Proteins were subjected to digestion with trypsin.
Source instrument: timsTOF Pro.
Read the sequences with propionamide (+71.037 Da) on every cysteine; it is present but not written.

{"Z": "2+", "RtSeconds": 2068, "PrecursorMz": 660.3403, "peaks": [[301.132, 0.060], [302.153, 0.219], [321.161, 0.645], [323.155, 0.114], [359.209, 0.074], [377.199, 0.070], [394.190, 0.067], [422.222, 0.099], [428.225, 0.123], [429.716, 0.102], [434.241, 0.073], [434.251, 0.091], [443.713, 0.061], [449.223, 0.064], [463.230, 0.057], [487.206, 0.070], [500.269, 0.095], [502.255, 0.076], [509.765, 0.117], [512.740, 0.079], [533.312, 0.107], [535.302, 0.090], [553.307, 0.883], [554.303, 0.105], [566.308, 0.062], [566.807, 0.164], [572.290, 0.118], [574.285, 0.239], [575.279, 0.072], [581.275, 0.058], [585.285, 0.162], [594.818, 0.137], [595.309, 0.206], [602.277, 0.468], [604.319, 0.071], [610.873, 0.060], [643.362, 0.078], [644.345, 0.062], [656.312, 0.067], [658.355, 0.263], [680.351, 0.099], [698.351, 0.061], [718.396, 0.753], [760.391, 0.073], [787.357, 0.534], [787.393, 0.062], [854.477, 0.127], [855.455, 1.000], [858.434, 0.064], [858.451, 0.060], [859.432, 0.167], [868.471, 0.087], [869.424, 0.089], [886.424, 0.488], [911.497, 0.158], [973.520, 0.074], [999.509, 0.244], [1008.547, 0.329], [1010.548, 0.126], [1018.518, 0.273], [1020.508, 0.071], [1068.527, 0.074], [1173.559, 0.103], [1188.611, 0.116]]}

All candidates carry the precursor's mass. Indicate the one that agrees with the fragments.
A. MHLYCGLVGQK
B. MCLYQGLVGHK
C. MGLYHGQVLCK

C = MGLYHGQVLCK. Matched b and y ions: 3 for A, 3 for B and 18 for C.

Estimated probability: 99%
Assigned peaks: internal YH at 301.132, b3 at 302.153, y2 at 321.161, y7 2+ at 428.225, y3 at 434.241, b8 2+ at 443.713, y8 2+ at 509.765, y4 at 533.312, y9 2+ at 566.308, a5 at 574.285, y10 2+ at 594.818, b5 at 602.277, y5-NH3 at 644.345, y6 at 718.396, b7 at 787.357, y7 at 855.455, a8 at 858.434, b8 at 886.424, b9 at 999.509, y8 at 1018.518, b10 at 1173.559, y10 at 1188.611